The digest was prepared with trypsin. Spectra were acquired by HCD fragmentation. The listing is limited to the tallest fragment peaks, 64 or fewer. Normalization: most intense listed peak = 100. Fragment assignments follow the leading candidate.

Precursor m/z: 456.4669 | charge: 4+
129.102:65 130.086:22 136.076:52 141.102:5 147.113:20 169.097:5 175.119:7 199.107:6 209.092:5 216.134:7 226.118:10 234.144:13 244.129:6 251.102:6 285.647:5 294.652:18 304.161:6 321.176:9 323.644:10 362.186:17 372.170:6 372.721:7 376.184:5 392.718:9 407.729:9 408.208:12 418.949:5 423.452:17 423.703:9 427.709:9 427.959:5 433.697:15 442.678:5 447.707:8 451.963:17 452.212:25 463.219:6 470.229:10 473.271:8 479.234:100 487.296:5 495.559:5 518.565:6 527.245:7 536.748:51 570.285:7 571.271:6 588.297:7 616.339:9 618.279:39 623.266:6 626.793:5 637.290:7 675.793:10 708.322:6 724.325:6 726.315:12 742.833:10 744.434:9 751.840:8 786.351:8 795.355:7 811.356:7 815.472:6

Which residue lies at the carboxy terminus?
K = lysine.

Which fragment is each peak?
147.113 (y1); 234.144 (y2); 321.176 (y3); 408.208 (y4); 571.271 (y5); 479.234 (y8^2); 536.748 (y9^2); 618.279 (y10^2); 675.793 (y11^2); 726.315 (y12^2); 527.245 (y13^3); 427.709 (y14^4); 244.129 (b2); 473.271 (b4); 588.297 (b5); 294.652 (b5^2); 376.184 (b6^2); 433.697 (b7^2); 626.793 (b10^2); 708.322 (b11^2); 751.840 (b12^2); 795.355 (b13^2); 129.102 (y1-H2O); 130.086 (y1-NH3); 470.229 (y8-H2O^2); 226.118 (b2-H2O); 570.285 (b5-H2O); 285.647 (b5-H2O^2); 742.833 (b12-H2O^2); 786.351 (b13-H2O^2); 216.134 (a2); 451.963 (parent-H2O^4); 452.212 (parent-NH3^4); 251.102 (int YS); 136.076 (immonium Y); 427.959 (y14^4 iso1)

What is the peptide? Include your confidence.
DKKTDYDTREYSSSK (0.99)